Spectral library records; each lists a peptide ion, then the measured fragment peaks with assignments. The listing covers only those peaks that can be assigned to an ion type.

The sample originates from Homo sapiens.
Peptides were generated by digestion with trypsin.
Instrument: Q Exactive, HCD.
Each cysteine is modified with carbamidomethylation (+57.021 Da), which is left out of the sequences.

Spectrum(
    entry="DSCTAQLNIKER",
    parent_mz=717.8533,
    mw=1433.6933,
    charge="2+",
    peakList=[(133.0429,435,"C(cam) immonium"),(175.1187,408,"y1"),(203.0655,140,"b2"),(304.1605,146,"y2"),(345.0854,304,"b3-H2O"),(363.0960,171,"b3"),(432.2557,346,"y3"),(446.1319,124,"b4-H2O"),(517.1701,208,"b5-H2O"),(535.1788,125,"b5"),(536.8065,118,"y9++"),(545.3381,155,"y4"),(616.8239,220,"y10++"),(659.3818,550,"y5"),(709.3386,119,"p-NH3++"),(772.4655,799,"y6"),(883.4968,167,"y7-NH3"),(900.5234,871,"y7"),(954.5312,117,"y8-NH3"),(971.5611,999,"y8"),(1072.6086,794,"y9"),(1232.6359,122,"y10")]
)
Conf.: 99%

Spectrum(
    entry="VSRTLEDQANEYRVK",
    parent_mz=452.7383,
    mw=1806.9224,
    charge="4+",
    peakList=[(101.0712,309,"Q immonium"),(102.0552,269,"E immonium"),(129.1022,999,"y1-H2O"),(130.0861,232,"y1-NH3"),(147.1126,363,"y1"),(246.1812,290,"y2"),(458.2738,317,"int. SRTL"),(495.7531,242,"y8-NH3++"),(565.3442,449,"y4"),(570.2911,240,"y14+++"),(694.3864,335,"y5"),(791.4036,221,"y6-NH3"),(808.4299,673,"y6"),(879.4677,381,"y7")]
)
Conf.: 99%

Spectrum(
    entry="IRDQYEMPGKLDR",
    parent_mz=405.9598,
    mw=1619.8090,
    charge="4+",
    peakList=[(102.0552,132,"E immonium"),(104.0531,221,"M immonium"),(136.0755,677,"Y immonium"),(175.1189,262,"y1"),(253.1659,102,"b2-NH3"),(283.1760,64,"int. PGK"),(290.1458,62,"y2"),(293.1130,92,"int. YE"),(294.6761,70,"y5++"),(343.2028,999,"y6++"),(385.2191,217,"b3"),(403.2289,184,"y3"),(408.7234,132,"y7++"),(464.2385,82,"y8-H2O++"),(485.2820,101,"a4"),(513.2775,367,"b4"),(531.3224,107,"y4"),(588.3452,519,"y5"),(648.3452,86,"a5"),(659.3126,59,"b5-NH3"),(676.3388,102,"b5"),(685.3979,627,"y6"),(788.3559,69,"b6-NH3"),(805.3823,134,"b6")]
)
Conf.: 99%

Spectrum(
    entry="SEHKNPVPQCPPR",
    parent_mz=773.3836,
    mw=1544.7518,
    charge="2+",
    peakList=[(110.0715,227,"H immonium"),(175.1189,54,"y1"),(266.1612,171,"int. HK"),(336.1299,100,"b3-H2O"),(354.1405,228,"b3"),(369.2243,68,"y3"),(380.2036,29,"int. HKN"),(482.2352,227,"b4"),(529.2531,27,"y4"),(578.2663,75,"b5-H2O"),(579.2509,83,"b5-NH3"),(596.2770,272,"b5"),(596.8156,41,"y10++"),(656.8327,23,"y11-NH3++"),(665.3446,146,"y11++"),(737.3389,31,"y6-NH3"),(754.3646,444,"y6"),(764.4015,28,"a7"),(764.8691,132,"p-NH3++"),(775.3719,26,"b7-NH3"),(792.3983,106,"b7"),(853.4350,48,"y7"),(950.4857,999,"y8"),(1047.5009,38,"y9-NH3"),(1064.5284,661,"y9"),(1192.6240,195,"y10")]
)
Conf.: 99%

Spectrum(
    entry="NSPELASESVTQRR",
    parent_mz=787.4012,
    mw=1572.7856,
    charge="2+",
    peakList=[(174.0873,42,"a2"),(175.1189,319,"y1"),(202.0817,69,"b2"),(227.1026,191,"int. PE"),(340.1864,83,"int. PEL"),(411.2226,61,"int. PELA"),(428.1783,75,"b4"),(541.2629,35,"b5"),(573.8130,284,"y10++"),(678.3486,265,"y12-NH3++"),(686.8610,721,"y12++"),(730.3774,143,"y13++"),(746.4258,139,"y6"),(778.3948,420,"p-H2O++"),(778.8893,999,"p-NH3++"),(858.4431,77,"y7-NH3"),(945.4709,247,"y8-NH3"),(962.4995,95,"y8"),(1016.5096,238,"y9-NH3"),(1033.5383,74,"y9"),(1129.5988,100,"y10-NH3"),(1258.6395,66,"y11-NH3"),(1355.6936,88,"y12-NH3"),(1399.6830,131,"b13")]
)
Conf.: 99%